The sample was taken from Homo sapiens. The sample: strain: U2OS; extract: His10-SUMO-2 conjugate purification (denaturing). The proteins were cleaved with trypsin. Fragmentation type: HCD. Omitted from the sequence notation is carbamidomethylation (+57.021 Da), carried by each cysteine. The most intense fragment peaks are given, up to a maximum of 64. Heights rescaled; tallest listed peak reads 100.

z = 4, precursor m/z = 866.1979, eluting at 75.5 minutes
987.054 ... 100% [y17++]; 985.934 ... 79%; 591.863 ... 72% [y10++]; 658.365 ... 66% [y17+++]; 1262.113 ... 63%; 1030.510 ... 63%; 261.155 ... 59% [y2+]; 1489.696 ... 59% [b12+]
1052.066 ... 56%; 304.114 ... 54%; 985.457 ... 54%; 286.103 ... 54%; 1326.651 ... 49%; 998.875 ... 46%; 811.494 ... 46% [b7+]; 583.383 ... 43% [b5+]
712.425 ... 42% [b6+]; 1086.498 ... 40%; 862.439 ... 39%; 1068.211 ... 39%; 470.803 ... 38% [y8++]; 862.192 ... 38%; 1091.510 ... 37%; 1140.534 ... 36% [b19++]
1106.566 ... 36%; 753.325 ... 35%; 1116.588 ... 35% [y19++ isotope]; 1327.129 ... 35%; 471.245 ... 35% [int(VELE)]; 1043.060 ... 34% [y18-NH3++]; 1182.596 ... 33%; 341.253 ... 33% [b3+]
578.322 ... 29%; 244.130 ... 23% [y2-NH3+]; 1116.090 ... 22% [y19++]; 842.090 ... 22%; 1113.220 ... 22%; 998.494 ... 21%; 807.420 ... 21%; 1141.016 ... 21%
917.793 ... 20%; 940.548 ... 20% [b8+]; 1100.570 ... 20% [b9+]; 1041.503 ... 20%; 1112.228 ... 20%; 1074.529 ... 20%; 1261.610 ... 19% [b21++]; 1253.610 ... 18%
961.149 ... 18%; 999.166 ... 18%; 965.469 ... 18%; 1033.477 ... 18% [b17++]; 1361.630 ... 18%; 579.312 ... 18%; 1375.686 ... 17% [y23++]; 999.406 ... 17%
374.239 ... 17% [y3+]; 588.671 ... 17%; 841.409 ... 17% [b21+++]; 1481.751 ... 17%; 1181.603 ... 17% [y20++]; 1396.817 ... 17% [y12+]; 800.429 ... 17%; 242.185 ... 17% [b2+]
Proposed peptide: KLVELEVECMEEPNHLDVDLETRIPVINK 99%
Formula: C150H249N39O50S2
Calculated monoisotopic mass: 3460.7582 Da
Mass error: +1.2 ppm
Explained intensity: 43%
Precursor neutral mass: 3460.762 Da